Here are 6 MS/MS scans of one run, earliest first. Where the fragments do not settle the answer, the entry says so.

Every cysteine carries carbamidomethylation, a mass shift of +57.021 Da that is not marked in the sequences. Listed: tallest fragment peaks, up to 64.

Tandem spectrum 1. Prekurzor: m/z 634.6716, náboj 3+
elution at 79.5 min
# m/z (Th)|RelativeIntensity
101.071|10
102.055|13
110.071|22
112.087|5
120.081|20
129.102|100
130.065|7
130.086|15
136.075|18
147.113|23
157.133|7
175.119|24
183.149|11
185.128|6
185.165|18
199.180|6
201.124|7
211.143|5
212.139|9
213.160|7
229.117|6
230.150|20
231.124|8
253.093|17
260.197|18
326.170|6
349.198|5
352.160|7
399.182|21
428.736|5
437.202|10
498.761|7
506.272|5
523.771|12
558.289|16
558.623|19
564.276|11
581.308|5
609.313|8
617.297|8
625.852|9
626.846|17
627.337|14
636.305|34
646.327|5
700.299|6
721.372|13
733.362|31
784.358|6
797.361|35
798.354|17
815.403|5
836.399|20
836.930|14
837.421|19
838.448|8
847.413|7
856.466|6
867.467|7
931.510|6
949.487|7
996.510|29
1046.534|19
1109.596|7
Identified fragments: 147.113 = y1; 260.197 = y2; 721.372 = y7; 836.399 = y8; 949.487 = y9; 1046.534 = y10; 523.771 = y10 2+; 836.930 = y15 2+; 558.289 = y15 3+; 230.150 = b2; 581.308 = b5; 856.466 = b7; 428.736 = b7 2+; 129.102 = y1-H2O; 130.086 = y1-NH3; 212.139 = b2-H2O; 349.198 = b3-H2O; 564.276 = b5-NH3; 838.448 = b7-H2O; 326.170 = internal-PLD; 352.160 = internal-HDV; 102.055 = immonium E; 110.071 = immonium H; 120.081 = immonium F; 558.623 = y15 3+ isotope
Top hit: TKHDVKFPLDSTGSELK (secure, 99%)
Calculated mass: 1900.9894 Da

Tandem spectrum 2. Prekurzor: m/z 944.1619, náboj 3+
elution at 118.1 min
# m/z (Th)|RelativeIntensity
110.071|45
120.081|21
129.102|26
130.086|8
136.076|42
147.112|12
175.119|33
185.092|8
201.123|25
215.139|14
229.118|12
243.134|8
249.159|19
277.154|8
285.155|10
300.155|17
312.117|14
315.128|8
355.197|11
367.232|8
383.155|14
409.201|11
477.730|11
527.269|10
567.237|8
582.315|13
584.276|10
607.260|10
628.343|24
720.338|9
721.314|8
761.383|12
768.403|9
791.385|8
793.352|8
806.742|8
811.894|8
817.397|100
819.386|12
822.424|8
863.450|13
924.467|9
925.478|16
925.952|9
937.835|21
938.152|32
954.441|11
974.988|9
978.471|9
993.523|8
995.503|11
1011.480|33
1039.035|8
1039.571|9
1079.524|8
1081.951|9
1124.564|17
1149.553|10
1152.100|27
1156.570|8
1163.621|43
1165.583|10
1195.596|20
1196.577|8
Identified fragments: 175.119 = y1; 607.260 = y6; 720.338 = y7; 817.397 = y8; 409.201 = y8 2+; 954.441 = y9; 477.730 = y9 2+; 1011.480 = y10; 1124.564 = y11; 1195.596 = y12; 811.894 = y17 2+; 925.478 = y19 2+; 974.988 = y20 2+; 1039.035 = y21 2+; 1152.100 = y23 2+; 243.134 = b2; 300.155 = b3; 863.450 = b8-H2O; 215.139 = a2; 937.835 = parent-H2O 3+; 938.152 = parent-NH3 3+; 285.155 = internal-GLN; 315.128 = internal-EGGA; 355.197 = internal-PEK; 110.071 = immonium H
Top hit: ELGLNPEKVNIEGGAIALGHPLGASGCR via the M+1 peak (probable, 90%)
Calculated mass: 2828.4603 Da

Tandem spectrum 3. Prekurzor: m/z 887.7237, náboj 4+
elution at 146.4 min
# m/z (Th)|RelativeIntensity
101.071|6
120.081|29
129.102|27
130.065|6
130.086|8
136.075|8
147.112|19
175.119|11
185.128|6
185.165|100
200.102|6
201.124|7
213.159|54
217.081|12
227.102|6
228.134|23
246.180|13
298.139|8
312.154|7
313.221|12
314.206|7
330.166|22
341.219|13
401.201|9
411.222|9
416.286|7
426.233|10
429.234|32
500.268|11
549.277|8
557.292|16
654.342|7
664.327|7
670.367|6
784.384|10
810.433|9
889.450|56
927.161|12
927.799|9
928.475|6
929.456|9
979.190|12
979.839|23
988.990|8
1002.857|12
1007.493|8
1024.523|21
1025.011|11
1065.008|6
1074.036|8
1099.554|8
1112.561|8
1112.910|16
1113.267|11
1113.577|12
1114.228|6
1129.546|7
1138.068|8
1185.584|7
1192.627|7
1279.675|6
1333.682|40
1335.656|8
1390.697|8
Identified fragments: 147.112 = y1; 246.180 = y2; 416.286 = y4; 1279.675 = y12; 784.384 = y14 2+; 1333.682 = y25 2+; 889.450 = y25 3+; 927.161 = y26 3+; 979.190 = y28 3+; 1002.857 = y29 3+; 1112.561 = y32 3+; 213.159 = b2; 314.206 = b3; 429.234 = b4; 670.367 = b7; 129.102 = y1-H2O; 130.086 = y1-NH3; 1390.697 = y13-NH3; 411.222 = b4-H2O; 185.165 = a2; 185.128 = internal-IA; 217.081 = internal-TD; 228.134 = internal-AGV; 298.139 = internal-PAE; 312.154 = internal-ITD-H2O; 330.166 = internal-ITD; 341.219 = internal-IAGV; 401.201 = internal-TDIA; 426.233 = internal-PAEK; 654.342 = internal-PAEKID; 101.071 = immonium Q; 120.081 = immonium F
Top hit: VITDIAGVIPAEKIDGVFAACQSGSFDKLEAVVK (probable, 90%)
Calculated mass: 3546.8644 Da

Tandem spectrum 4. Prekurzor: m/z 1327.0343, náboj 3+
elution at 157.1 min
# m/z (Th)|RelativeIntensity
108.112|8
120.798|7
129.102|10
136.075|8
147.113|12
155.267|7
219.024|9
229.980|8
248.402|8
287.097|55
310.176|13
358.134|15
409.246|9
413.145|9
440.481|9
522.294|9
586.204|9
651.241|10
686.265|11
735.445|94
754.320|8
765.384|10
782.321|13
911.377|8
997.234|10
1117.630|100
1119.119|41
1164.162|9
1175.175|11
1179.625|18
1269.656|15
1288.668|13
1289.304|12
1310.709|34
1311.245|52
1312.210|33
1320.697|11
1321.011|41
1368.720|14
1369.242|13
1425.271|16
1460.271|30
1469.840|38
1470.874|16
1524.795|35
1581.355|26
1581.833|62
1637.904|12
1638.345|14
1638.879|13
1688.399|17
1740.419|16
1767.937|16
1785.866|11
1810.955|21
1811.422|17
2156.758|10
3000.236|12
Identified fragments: 147.113 = y1; 310.176 = y2; 409.246 = y3; 735.445 = y12 2+; 1117.630 = y19 2+; 1581.355 = y27 2+; 1637.904 = y28 2+; 1810.955 = y32 2+; 287.097 = b3; 358.134 = b4; 129.102 = y1-H2O; 586.204 = b7-NH3; 686.265 = b8-H2O; 1320.697 = parent-H2O 3+; 1321.011 = parent-NH3 3+; 136.075 = immonium Y
Top hit: DGNASGTTLLEALDCILPPTRPTDKPLRLPLQDVYK via the M+1 peak (favoured, 75%) or DGNASGTTLLEALDCILPPTRPTDKPLRLPLQ(deam)DVYK (outside chance, 10%)
The 1 Da shift has two readings: isotope or deamidation.

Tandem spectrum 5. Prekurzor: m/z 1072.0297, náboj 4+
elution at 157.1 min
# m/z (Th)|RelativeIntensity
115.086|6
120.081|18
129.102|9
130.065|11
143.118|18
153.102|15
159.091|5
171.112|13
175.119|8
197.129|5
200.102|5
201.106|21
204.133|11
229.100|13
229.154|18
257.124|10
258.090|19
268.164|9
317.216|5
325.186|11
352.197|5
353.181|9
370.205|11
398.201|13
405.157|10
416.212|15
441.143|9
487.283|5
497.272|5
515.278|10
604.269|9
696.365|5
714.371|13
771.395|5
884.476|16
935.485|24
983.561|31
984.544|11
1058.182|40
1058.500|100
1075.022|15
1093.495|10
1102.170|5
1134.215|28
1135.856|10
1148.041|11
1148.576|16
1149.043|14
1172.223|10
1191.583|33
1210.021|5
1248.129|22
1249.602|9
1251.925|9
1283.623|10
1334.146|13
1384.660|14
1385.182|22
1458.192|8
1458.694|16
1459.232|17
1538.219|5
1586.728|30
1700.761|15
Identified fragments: 175.119 = y1; 983.561 = y9; 935.485 = y16 2+; 1191.583 = y20 2+; 1248.129 = y21 2+; 1283.623 = y22 2+; 1334.146 = y23 2+; 1384.660 = y24 2+; 1458.192 = y25 2+; 1538.219 = y26 2+; 1058.182 = y27 3+; 1134.215 = y29 3+; 171.112 = b2; 416.212 = b5; 515.278 = b6; 714.371 = b8; 771.395 = b9; 884.476 = b10; 153.102 = b2-H2O; 398.201 = b5-H2O; 497.272 = b6-H2O; 696.365 = b8-H2O; 143.118 = a2; 487.283 = a6; 257.124 = internal-QAG; 268.164 = internal-GIP; 370.205 = internal-QAGI; 405.157 = internal-PCF; 120.081 = immonium F; 1458.694 = y25 2+ isotope
Top hit: AVSTGVQAGIPMPCFTTALSFYDGYRHEMLPASLIQAQR via the M+1 peak (probable, 90%)
Calculated mass: 4283.0966 Da

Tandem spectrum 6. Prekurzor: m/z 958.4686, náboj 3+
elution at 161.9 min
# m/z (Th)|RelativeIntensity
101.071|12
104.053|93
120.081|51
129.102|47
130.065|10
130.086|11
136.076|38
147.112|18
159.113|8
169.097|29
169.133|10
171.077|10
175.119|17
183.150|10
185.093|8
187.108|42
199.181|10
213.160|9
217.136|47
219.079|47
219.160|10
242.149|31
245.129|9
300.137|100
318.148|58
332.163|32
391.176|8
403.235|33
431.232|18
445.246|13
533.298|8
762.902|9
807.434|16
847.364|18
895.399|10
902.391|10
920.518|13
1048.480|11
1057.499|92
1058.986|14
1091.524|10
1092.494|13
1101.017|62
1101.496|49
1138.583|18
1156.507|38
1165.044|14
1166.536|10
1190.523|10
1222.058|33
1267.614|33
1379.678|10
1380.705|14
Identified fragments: 147.112 = y1; 807.434 = y6; 920.518 = y7; 1138.583 = y9; 1380.705 = y11; 1057.499 = y17 2+; 1101.017 = y18 2+; 1165.044 = y19 2+; 187.108 = b2; 318.148 = b3; 431.232 = b4; 129.102 = y1-H2O; 130.086 = y1-NH3; 1092.494 = y18-NH3 2+; 169.097 = b2-H2O; 300.137 = b3-H2O; 159.113 = a2; 403.235 = a4; 185.093 = internal-SP; 217.136 = internal-MI-CO; 219.079 = internal-SM; 242.149 = internal-LQ; 245.129 = internal-MI; 332.163 = internal-SMI; 445.246 = internal-SMIL; 101.071 = immonium Q; 104.053 = immonium M; 120.081 = immonium F
Top hit: VSMILQSPAFCEELESMIQEQFKK via the M+1 peak (probable, 90%)
Calculated mass: 2871.3857 Da

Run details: The specimen is from Homo sapiens. The sample: strain: primary erythroid progenitor (CFU-E) cells; material: whole cell lysate; clinical group: healthy donor; treatment: unstimulated, growth factor deprived; method: label-free LC-MS/MS, Q Exactive. The proteins had been digested by trypsin. Precursor fragmentation: HCD.